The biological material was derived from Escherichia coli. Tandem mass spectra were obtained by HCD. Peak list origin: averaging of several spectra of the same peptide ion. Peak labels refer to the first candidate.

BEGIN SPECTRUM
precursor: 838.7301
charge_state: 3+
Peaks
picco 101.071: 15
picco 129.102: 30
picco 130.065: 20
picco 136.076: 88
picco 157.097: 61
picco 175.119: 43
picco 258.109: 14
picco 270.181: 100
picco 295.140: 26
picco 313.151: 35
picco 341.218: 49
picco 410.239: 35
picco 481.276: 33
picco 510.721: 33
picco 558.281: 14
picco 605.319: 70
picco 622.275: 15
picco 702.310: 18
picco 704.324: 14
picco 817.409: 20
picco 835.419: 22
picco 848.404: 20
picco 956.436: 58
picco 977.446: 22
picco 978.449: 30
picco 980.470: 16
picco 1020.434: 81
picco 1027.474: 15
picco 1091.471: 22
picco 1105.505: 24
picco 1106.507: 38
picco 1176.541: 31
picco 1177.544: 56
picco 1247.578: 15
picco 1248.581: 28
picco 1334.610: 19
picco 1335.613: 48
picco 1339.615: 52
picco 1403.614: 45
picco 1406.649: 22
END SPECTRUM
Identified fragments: 175.12 = y1 +R; 622.28 = y4 +M[Oxidation]WN; 1020.43 = y7 +PWD; 510.72 = y7 2+; 1091.47 = y8 +A; 1403.61 = y11 +PSQ; 702.31 = y11 2+; 258.11 = b2 +QE; 835.42 = b7; 558.28 = y4-CH4SO; 956.44 = y7-CH4SO; 1027.47 = y8-CH4SO; 1339.62 = y11-CH4SO; 704.32 = b6-H2O; 817.41 = b7-H2O; 980.47 = b8-H2O; 101.07 = a1; 295.14 = int(PSQ-H2O); 313.15 = int(PSQ); 136.08 = imm. Y
Putative peptide: QEYTSLLYIPSQAPWDM[Oxidation]WNR
Certainty: high, 90%
Modifications: oxidation on M17 | Calculated monoisotopic mass: 2513.1685 Da | Protein: Chaperone protein HtpG (htpG, P0A6Z3) | Residues: 272-291 | Organism: Escherichia coli | Order not fixed by the main ion series: Q1-E2, Y3-L7, Y8-I9, P10-Q12, P14-D16, M17-N19